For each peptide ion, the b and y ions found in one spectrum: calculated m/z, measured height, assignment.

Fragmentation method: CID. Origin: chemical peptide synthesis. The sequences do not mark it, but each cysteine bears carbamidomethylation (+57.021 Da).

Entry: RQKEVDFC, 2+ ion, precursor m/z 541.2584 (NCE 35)
179.048	490	y1
285.167	90	b2
321.190	60	b5++
326.117	829	y2
378.704	60	b6++
413.262	220	b3
441.144	100	y3
452.238	609	b7++
463.208	20	y7++
641.373	480	b5
669.255	20	y5
756.400	999	b6
797.350	40	y6
903.468	559	b7
925.408	20	y7

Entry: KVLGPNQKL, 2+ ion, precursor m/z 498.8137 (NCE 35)
228.171	134	b2
260.197	93	y2
300.179	134	y5++
341.255	536	b3
369.219	10	b7++
385.232	62	y7++
388.255	31	y3
398.276	165	b4
433.266	175	b8++
434.766	82	y8++
599.351	206	y5
609.372	134	b6
656.373	731	y6
737.430	422	b7
769.457	999	y7
865.525	93	b8
868.525	474	y8

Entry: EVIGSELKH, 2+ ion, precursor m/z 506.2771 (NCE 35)
156.077	357	y1
229.118	357	b2
335.680	143	y6++
392.222	999	y7++
397.256	71	y3
441.756	143	y8++
526.298	71	y4
613.330	143	y5
670.352	928	y6
728.383	143	b7
783.436	642	y7
856.477	143	b8

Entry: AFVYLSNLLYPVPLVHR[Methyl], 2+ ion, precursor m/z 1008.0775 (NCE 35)
326.194	30	y2
481.245	20	b4
497.795	10	y8++
594.329	30	b5
610.879	20	y10++
635.399	180	y5
667.901	20	y11++
711.417	30	y12++
734.467	30	y6
767.959	20	y13++
795.404	20	b7
831.520	999	y7
849.490	60	y14++
899.025	20	y15++
908.488	120	b8
914.014	30	b16++
972.559	50	y16++
994.583	599	y8
1021.572	60	b9
1107.667	380	y9
1184.635	210	b10
1220.751	140	y10
1334.794	100	y11
1380.756	50	b12
1421.826	120	y12
1534.910	20	y13
1590.893	20	b14
1689.961	10	b15
1697.974	20	y14
1827.020	20	b16

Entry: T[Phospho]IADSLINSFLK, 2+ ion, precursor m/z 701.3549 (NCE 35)
260.197	150	y2
295.105	170	b2
361.216	10	y6++
366.142	230	b3
407.265	360	y3
417.758	20	y7++
461.274	20	y8++
481.169	80	b4
494.297	340	y4
518.787	539	y9++
554.306	170	y10++
568.201	110	b5
608.340	999	y5
610.848	40	y11++
681.286	190	b6
721.424	919	y6
794.370	140	b7
834.508	360	y7
908.412	60	b8
921.540	430	y8
995.445	60	b9
1036.567	500	y9
1107.604	629	y10
1142.513	70	b10
1220.688	20	y11
1255.597	160	b11

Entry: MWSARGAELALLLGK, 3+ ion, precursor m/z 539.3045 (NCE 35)
317.218	24	y3
318.127	96	b2
430.302	24	y4
445.203	24	b8++
492.808	12	y10++
501.745	48	b9++
543.386	12	y5
593.805	36	b11++
606.377	48	y12++
614.424	72	y6
650.348	999	b12++
727.508	24	y7
735.400	60	b14++
742.933	433	y14++

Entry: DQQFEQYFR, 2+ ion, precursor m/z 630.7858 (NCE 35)
244.093	170	b2
322.187	230	y2
371.680	30	y5++
372.151	160	b3
445.214	10	y6++
485.251	290	y3
509.243	110	y7++
519.220	190	b4
573.272	260	y8++
613.309	999	y4
648.262	120	b5
742.352	450	y5
776.321	120	b6
889.420	569	y6
939.384	150	b7
1017.479	430	y7
1086.453	140	b8

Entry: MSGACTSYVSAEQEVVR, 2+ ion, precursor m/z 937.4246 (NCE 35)
274.187	20	y2
347.138	20	b4
373.256	40	y3
502.298	80	y4
507.169	20	b5
590.304	40	y10++
608.217	20	b6
630.357	140	y5
633.820	10	y11++
695.249	30	b7
759.400	240	y6
764.359	40	y13++
799.878	10	y14++
828.388	40	y15++
830.437	300	y7
858.312	80	b8
871.904	40	y16++
917.469	999	y8
957.380	140	b9
1016.537	470	y9
1044.412	50	b10
1115.450	30	b11
1179.600	280	y10
1244.492	50	b12
1266.632	250	y11
1367.680	180	y12
1372.551	40	b13
1501.593	30	b14
1527.711	80	y13
1600.662	40	b15
1699.730	50	b16

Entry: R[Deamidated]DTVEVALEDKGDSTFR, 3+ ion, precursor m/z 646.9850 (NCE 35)
273.119	10	b2
313.151	20	y5++
405.709	80	y7++
423.235	10	y3
463.222	100	y8++
507.759	20	b9++
510.267	90	y4
527.744	170	y9++
584.286	270	y10++
602.278	20	b5
619.804	689	y11++
625.294	50	y5
629.320	120	b11++
669.338	380	y12++
682.315	90	y6
715.344	10	b13++
733.860	999	y13++
783.394	270	y14++
810.410	20	y7
833.918	659	y15++
882.918	40	b16++
891.431	270	y16++
925.437	10	y8

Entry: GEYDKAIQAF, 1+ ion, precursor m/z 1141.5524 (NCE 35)
350.135	20	b3
465.162	60	b4
478.266	50	y4
593.257	130	b5
664.294	410	b6
677.398	90	y6
777.378	959	b7
792.425	100	y7
905.436	599	b8
955.488	150	y8
976.473	999	b9

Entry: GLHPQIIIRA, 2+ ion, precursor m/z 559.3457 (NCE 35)
246.156	20	y2
308.172	280	b3
359.240	10	y3
405.763	90	y7++
472.324	40	y4
474.293	370	y8++
514.822	100	b9++
530.835	20	y9++
533.283	20	b5
585.408	30	y5
646.367	20	b6
713.467	50	y6
759.451	20	b7
810.520	999	y7
872.535	20	b8

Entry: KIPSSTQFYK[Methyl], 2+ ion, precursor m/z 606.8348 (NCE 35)
242.186	90	b2
486.245	380	y8++
542.787	190	y9++
599.319	10	y4
787.398	20	y6
874.430	20	y7
971.483	999	y8
1084.567	70	y9